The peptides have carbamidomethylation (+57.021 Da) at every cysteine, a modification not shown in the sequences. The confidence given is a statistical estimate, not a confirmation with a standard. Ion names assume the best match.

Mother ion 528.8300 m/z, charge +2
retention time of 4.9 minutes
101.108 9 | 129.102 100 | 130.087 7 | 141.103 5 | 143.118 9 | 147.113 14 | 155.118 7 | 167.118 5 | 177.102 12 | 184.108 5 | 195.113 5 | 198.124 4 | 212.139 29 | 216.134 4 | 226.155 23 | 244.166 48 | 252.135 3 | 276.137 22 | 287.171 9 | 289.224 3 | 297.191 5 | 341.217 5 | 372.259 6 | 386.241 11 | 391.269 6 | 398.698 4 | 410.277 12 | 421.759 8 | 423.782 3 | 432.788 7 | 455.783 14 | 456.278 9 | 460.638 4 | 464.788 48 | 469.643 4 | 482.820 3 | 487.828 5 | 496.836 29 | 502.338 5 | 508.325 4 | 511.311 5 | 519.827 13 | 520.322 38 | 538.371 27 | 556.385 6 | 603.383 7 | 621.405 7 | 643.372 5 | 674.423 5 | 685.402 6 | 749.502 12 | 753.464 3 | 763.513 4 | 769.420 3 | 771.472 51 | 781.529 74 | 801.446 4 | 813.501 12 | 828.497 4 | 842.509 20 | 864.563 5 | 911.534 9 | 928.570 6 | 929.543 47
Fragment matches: 147.113 is y1 +K, 244.166 is y2 +P, 372.259 is y3 +K, 556.385 is y5 +AL, 781.529 is y7 +PK, 391.269 is y7++, 928.570 is y8 +M(ox), 464.788 is y8++, 276.137 is b2 +KM(ox), 685.402 is b6, 813.501 is b7 +K, 455.783 is b8++ +P, 129.102 is y1-H2O, 130.087 is y1-NH3, 226.155 is y2-H2O, 864.563 is y8-CH4SO, 911.534 is y8-NH3, 432.788 is y8-CH4SO++, 456.278 is y8-NH3++, 212.139 is b2-CH4SO, 508.325 is b5-CH4SO, 621.405 is b6-CH4SO, 749.502 is b7-CH4SO, 101.108 is a1, 496.836 is precursor-CH4SO++, 519.827 is precursor-H2O++, 520.322 is precursor-NH3++, 297.191 is int. PKA, 410.277 is int. PKAL, 538.371 is int. PKALK
Putative IDs:
* KM(ox)PKALKPK (prob. 90%)
Modifications: oxidation on M2; Formula: C48H89N13O11S; Monoisotopic mass: 1055.6525 Da; Explained intensity: 68%; Precursor neutral mass: 1055.645 Da

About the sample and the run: The sample analysed here came from Homo sapiens. Recorded for this sample: strain: SUP-B15; material: cells; extract: HLA class I bound peptides (immunoprecipitation); method: Q Exactive. Fragmentation by HCD.